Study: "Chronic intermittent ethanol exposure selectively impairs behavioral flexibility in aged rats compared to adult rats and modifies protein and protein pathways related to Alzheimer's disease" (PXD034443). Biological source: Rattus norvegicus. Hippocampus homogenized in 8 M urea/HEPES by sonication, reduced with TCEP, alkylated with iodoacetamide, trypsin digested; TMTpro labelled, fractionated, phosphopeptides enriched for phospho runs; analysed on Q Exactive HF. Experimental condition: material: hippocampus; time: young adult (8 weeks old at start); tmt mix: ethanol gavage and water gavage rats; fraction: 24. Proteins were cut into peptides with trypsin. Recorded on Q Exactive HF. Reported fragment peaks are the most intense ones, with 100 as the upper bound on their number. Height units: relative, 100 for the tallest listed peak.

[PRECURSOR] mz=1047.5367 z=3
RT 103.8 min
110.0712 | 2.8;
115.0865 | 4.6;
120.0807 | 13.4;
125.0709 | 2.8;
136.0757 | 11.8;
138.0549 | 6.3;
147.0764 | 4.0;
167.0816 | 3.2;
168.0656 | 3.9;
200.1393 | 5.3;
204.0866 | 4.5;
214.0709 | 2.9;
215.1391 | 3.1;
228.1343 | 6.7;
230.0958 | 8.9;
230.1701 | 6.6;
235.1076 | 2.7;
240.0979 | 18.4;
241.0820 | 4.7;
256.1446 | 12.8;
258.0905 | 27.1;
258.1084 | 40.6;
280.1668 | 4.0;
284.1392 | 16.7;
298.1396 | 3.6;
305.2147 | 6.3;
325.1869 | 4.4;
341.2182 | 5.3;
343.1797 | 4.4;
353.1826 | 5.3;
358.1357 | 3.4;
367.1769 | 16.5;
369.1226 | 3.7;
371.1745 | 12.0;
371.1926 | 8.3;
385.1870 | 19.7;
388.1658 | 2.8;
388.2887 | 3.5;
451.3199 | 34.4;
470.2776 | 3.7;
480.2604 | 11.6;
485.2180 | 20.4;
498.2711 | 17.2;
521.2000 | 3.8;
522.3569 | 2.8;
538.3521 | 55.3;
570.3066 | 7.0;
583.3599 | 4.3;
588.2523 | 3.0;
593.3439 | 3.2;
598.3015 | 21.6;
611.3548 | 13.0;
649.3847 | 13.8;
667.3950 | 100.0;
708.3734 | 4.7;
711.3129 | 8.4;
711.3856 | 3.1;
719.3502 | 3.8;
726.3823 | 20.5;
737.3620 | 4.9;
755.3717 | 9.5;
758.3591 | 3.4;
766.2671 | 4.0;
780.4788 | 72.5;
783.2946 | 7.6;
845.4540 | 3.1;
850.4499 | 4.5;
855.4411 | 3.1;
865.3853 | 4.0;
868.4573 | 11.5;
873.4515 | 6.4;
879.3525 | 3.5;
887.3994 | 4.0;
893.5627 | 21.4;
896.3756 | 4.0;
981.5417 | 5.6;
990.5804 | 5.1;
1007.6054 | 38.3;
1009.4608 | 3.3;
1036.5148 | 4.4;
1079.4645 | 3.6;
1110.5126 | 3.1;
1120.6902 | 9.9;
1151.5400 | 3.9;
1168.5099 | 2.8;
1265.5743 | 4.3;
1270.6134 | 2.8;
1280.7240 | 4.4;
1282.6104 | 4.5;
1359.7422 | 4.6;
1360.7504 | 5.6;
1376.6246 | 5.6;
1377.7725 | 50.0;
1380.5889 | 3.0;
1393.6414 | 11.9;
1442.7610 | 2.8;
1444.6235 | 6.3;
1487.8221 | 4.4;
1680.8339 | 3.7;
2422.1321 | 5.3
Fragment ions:
451.3199	y1
538.3521	y2
667.3950	y3
780.4788	y4
893.5627	y5
1007.6054	y6
1120.6902	y7
1280.7240	y8
1377.7725	y9
258.1084	b2
371.1926	b3
755.3717	b6
868.4573	b7
981.5417	b8
649.3847	y3-H2O
990.5804	y6-NH3
1360.7504	y9-NH3
1487.8221	y10-H2O
240.0979	b2-H2O
241.0820	b2-NH3
353.1826	b3-H2O
737.3620	b6-H2O
850.4499	b7-H2O
200.1393	int IN-CO
215.1391	int TL
228.1343	int IN
230.0958	int PC[+57.0215]-CO
256.1446	int PW-CO
258.0905	int PC[+57.0215]
284.1392	int PW
341.2182	int INL
358.1357	int DNQ
367.1769	int PWT-H2O
371.1745	int PC[+57.0215]I
385.1870	int PWT
388.1658	int C[+57.0215]IN
485.2180	int PC[+57.0215]IN
498.2711	int IPWT
521.2000	int YDNQ
598.3015	int PC[+57.0215]INL
611.3548	int PWTLI
711.3856	int PC[+57.0215]INLI
726.3823	int PWTLID
120.0807	immonium F
136.0757	immonium Y
305.2147	whole tag
What it could be:
1. EQIPWTLIDFYDNQPC[+57.0215]INLIESK[+304.2071] | 0.99
Modifications: carbamidomethylation on C16 and a TMTpro tag on K23 | Chemical formula: C137[13C]7H219N31[15N]2O43S | Theoretical neutral mass: 3139.5861 Da | Precursor error: +0.7 ppm | Source protein: Unconventional myosin-Va (Myo5a, Q9QYF3) | Location: 480-502 | Protein's organism: Rattus norvegicus